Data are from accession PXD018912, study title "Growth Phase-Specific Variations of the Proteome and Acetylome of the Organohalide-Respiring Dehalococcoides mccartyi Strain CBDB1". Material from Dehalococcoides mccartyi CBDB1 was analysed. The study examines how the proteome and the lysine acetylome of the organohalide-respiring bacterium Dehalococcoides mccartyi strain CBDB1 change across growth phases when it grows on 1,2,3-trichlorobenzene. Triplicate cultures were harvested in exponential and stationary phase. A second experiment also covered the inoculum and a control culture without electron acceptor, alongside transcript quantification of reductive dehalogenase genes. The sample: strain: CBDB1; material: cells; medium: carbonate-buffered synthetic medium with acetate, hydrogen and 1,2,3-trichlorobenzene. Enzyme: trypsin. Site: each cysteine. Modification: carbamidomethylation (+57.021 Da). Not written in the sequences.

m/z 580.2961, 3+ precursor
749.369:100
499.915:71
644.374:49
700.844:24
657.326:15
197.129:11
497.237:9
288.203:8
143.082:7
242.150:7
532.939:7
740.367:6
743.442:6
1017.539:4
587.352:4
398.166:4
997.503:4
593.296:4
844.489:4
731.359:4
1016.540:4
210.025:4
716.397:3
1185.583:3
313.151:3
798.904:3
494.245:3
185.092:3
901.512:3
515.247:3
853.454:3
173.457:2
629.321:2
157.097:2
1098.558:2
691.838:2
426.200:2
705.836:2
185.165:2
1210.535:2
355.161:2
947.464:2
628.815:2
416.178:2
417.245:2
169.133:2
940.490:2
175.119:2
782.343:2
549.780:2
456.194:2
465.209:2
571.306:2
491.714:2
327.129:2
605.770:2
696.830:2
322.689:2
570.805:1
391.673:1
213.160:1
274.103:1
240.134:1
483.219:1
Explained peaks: 175.119 y1 +R | 288.203 y2 +L | 417.245 y3 +E | 587.352 y5 +AV | 716.397 y6 +E | 853.454 y7 +H | 940.490 y8 +S | 997.503 y9 +G | 1098.558 y10 +T | 549.780 y10++ | 1185.583 y11 +S | 593.296 y11++ | 628.815 y12++ +A | 657.326 y13++ +G | 700.844 y14++ +S | 749.369 y15++ +P | 499.915 y15+++ | 798.904 y16++ +V | 532.939 y16+++ | 143.082 b2 +AA | 242.150 b3 +V | 691.838 y14-H2O++ | 740.367 y15-H2O++ | 157.097 int PS-CO | 169.133 int VP-CO | 185.092 int PS | 197.129 int VP | 313.151 int PSGA | 629.321 y12++ isotope
Rank 1: AAVPSGASTGSHEAVELR
ID confidence: 0.99
PTMs: none
Error: +1.1 ppm
Explained intensity: 69%
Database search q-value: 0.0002
From protein: Enolase (eno, Q3ZX11)
Observed mass: 1737.866 Da
Likely co-fragmented peptide: AADGTVPTITGR/2 at m/z 579.81, with 416.178 b5 | 515.247 b6 | 644.374 y6 | 743.442 y7 | 844.489 y8 | 901.512 y9 | 1016.540 y10